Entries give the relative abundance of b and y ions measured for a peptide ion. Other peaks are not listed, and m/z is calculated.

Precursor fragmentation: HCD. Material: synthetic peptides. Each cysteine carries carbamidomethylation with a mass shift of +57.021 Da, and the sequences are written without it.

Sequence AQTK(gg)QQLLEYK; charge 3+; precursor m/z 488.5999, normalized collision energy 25
147.113 <900> (y1) / 200.103 <5097> (b2)
272.148 <500> (b4^2+) / 276.655 <300> (y4^2+)
301.151 <900> (b3) / 310.176 <4599> (y2)
333.197 <300> (y5^2+) / 336.177 <1200> (b5^2+)
397.226 <400> (y6^2+) / 400.206 <1000> (b6^2+)
439.219 <3100> (y3) / 456.749 <800> (b7^2+)
461.256 <300> (y7^2+) / 543.289 <700> (b4)
552.303 <9398> (y4) / 577.812 <100> (b9^2+)
582.325 <1600> (y8^2+) / 632.848 <9999> (y9^2+)
665.387 <5800> (y5) / 671.347 <900> (b5)
696.878 <200> (y10^2+) / 793.445 <2500> (y6)
799.406 <1100> (b6) / 912.490 <200> (b7)
921.504 <1200> (y7)

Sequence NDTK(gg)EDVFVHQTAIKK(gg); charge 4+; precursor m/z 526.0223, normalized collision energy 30
230.077 <5000> (b2) / 261.156 <5200> (y1)
331.125 <900> (b3) / 389.251 <3798> (y2)
395.896 <600> (y9^3+) / 401.743 <500> (y6^2+)
409.170 <500> (b6^2+) / 470.272 <7797> (y7^2+)
502.335 <1300> (y3) / 519.806 <3501> (y8^2+)
573.263 <1300> (b4) / 573.372 <1500> (y4)
590.988 <1700> (y13^3+) / 593.341 <9999> (y9^2+)
624.671 <3401> (y14^3+) / 642.875 <3899> (y10^2+)
663.013 <3798> (y15^3+) / 674.420 <3200> (y5)
700.388 <5400> (y11^2+) / 764.910 <4299> (y12^2+)
802.478 <2300> (y6) / 817.332 <2500> (b6)
885.979 <600> (y13^2+) / 916.401 <1000> (b7)
939.537 <1700> (y7)

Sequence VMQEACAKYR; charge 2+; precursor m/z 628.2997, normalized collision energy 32
175.119 <1500> (y1) / 231.116 <2600> (b2)
338.182 <1800> (y2) / 349.176 <300> (y5^2+)
359.175 <1999> (b3) / 384.695 <600> (y6^2+)
449.216 <500> (y7^2+) / 466.277 <1200> (y3)
488.217 <800> (b4) / 513.245 <5497> (y8^2+)
537.314 <2099> (y4) / 559.254 <300> (b5)
578.766 <8900> (y9^2+) / 697.345 <4499> (y5)
719.285 <100> (b6) / 768.382 <7699> (y6)
897.425 <9101> (y7) / 1025.483 <9999> (y8)
1081.480 <200> (b9) / 1156.524 <1000> (y9)

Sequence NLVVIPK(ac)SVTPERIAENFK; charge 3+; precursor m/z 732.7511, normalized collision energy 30
147.113 <300> (y1) / 228.134 <2300> (b2)
294.181 <200> (y2) / 327.203 <2800> (b3)
408.224 <200> (y3) / 426.271 <900> (b4)
539.355 <200> (b5) / 695.870 <200> (y12^2+)
780.923 <300> (y13^2+) / 829.449 <9999> (y14^2+)
877.489 <200> (y7) / 885.991 <2600> (y15^2+)
935.525 <2500> (y16^2+) / 985.060 <1899> (y17^2+)
1103.584 <500> (y9) / 1204.632 <300> (y10)
1390.733 <300> (y12) / 1657.891 <300> (y14)

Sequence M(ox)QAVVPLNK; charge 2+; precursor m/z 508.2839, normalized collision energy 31
147.113 <900> (y1) / 261.156 <2099> (y2)
276.101 <2900> (b2) / 347.138 <3000> (b3)
374.240 <300> (y3) / 446.207 <1999> (b4)
471.293 <9999> (y4) / 545.275 <1000> (b5)
570.361 <2800> (y5) / 669.429 <2400> (y6)
740.466 <3999> (y7) / 868.525 <200> (y8)